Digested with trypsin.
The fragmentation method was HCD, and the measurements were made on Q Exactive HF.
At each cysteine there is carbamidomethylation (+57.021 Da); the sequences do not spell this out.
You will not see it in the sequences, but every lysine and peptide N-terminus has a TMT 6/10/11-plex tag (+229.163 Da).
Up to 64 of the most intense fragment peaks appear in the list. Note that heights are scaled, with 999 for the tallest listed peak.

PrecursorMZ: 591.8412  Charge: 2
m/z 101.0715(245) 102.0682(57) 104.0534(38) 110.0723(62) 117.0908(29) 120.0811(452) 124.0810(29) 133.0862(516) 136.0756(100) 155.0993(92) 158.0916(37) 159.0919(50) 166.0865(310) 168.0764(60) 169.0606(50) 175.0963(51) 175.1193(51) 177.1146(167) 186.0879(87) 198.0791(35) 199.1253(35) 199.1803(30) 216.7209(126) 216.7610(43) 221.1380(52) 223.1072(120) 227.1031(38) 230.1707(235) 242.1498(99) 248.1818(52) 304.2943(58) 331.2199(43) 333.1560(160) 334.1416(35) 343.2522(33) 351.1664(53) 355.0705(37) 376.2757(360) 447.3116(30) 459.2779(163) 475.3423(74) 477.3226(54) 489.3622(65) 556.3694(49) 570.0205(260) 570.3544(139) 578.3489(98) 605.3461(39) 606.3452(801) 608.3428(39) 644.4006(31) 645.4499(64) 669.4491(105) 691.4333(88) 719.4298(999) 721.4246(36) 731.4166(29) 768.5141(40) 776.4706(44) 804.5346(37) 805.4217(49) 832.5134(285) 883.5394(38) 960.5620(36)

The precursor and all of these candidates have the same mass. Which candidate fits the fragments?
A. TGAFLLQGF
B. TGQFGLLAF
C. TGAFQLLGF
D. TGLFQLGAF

Option A. Matches among the b and y ions: 8 for A, 2 for B, 6 for C and 2 for D.

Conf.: 0.99
Peak identities:
- immonium Q, 101.0715
- immonium F, 120.0811
- internal QG-28, 158.0916
- y1, 166.0865
- internal QG, 186.0879
- y2, 223.1072
- cleaved tag, 230.1707
- internal LQ, 242.1498
- b1, 331.2199
- y3-18, 333.1560
- y3-17, 334.1416
- y3, 351.1664
- b3, 459.2779
- a4, 578.3489
- b4, 606.3452
- a5, 691.4333
- b5, 719.4298
- b6, 832.5134